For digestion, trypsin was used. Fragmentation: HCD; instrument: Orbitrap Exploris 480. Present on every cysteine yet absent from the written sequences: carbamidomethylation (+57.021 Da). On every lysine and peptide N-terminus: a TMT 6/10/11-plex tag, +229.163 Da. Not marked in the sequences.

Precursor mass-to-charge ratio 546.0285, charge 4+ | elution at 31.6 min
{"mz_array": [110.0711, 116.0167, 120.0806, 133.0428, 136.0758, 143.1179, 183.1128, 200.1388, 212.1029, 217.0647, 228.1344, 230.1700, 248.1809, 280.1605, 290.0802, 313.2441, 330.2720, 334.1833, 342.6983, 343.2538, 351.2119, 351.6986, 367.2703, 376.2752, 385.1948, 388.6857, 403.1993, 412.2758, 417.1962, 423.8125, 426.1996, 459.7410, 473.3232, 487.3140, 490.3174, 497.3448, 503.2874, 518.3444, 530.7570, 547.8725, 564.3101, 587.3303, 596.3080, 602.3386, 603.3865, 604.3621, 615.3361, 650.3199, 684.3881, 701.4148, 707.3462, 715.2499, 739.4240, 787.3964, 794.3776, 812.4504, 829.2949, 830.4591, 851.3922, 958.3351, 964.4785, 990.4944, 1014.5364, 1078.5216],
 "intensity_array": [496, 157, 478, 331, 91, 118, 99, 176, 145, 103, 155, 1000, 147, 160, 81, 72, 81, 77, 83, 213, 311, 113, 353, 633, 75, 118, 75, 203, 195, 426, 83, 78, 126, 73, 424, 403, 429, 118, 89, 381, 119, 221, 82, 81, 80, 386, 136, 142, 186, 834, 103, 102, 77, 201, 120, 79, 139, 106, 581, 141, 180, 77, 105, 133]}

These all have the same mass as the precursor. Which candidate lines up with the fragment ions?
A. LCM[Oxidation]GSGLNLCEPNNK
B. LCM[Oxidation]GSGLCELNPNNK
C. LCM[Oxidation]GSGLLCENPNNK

LCM[Oxidation]GSGLNLCEPNNK, listed as A. Totals of matched b and y ions: 15 for A, 12 for B and 12 for C.

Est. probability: 0.99
Peak assignments:
immonium C(cam): 133.04
cleaved tag: 230.17
y4-17^2+: 342.70
b1: 343.25
y4^2+: 351.21
y1: 376.28
y2: 490.32
b2: 503.29
y3-17: 587.33
y3: 604.36
b3: 650.32
y4-17: 684.39
y4: 701.41
b4: 707.35
b6-64: 787.40
b5: 794.38
y5-18: 812.45
y5: 830.46
b6: 851.39
b7: 964.48
y6: 990.49
b8: 1078.52